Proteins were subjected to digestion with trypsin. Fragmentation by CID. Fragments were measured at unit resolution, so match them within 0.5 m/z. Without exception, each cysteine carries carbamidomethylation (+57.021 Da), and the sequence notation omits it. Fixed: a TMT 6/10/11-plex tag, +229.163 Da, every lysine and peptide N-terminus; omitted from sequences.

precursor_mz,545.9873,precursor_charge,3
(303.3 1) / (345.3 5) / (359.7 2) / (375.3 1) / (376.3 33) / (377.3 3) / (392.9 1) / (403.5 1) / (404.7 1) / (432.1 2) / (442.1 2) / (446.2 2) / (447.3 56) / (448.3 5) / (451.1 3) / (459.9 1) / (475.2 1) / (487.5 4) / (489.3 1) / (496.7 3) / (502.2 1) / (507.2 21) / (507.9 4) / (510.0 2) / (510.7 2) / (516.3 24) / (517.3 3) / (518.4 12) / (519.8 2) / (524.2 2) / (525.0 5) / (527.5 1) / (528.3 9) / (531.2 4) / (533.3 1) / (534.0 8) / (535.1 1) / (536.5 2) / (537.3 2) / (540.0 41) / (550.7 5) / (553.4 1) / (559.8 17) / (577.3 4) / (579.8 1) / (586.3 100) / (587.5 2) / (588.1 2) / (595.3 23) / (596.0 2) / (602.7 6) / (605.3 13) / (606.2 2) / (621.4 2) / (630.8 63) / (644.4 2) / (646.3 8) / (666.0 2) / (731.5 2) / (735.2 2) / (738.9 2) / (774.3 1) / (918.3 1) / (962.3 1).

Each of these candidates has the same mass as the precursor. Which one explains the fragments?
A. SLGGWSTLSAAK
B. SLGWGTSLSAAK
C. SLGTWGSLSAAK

Candidate C. Number of matched b and y ions: 8 for A, 9 for B and 13 for C.

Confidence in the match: 99%
Marked peaks:
586.3 b10-H2O++
630.8 b11++
447.3 y2
540.0 precursor-H2O+++
376.3 y1
507.2 b8-H2O++
559.8 b9++
605.3 y4
518.4 y3
448.3 y2 13C
525.0 y8++
487.5 b3
377.3 y1 13C
432.1 y7++
606.2 y4 13C